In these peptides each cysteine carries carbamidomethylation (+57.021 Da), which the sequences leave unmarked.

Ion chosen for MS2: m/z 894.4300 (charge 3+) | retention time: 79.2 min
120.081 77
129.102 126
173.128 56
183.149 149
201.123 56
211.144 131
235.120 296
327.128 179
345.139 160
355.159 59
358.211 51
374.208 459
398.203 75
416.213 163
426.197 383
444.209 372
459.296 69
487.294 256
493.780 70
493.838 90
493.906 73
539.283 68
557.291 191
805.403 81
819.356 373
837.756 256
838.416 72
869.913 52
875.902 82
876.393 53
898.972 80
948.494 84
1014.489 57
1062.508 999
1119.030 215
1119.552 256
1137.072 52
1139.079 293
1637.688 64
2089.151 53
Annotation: 1062.508 is y17(2+); 374.208 is int PLY; 426.197 is b5-H2O; 819.356 is y13(2+); 444.209 is b5; 1119.030 is y18(2+); 557.291 is b6; 327.128 is b4-H2O; 416.213 is a5; 345.139 is b4; 183.149 is int IP-CO; 211.144 is int IP; 129.102 is y1-H2O; 875.902 is y14(2+); 120.081 is F immonium; 539.283 is b6-H2O; 201.123 is int TV; 173.128 is int TV-CO; 358.211 is y3
Potential peptides: {"AGDTVIPLYIPQCGECKFCLNPK with an M+1 precursor": "90%"}
Modified residues: only the fixed ones
Backbone bonds with an ion: 6 of 22
Source protein: Alcohol dehydrogenase class-3 (ADH5, P11766)

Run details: In terms of species, the sample is from Homo sapiens. The sample: clinical group: acute myeloid leukemia; method: Q Exactive LC-MS/MS. Protease: trypsin. Dissociation method: HCD.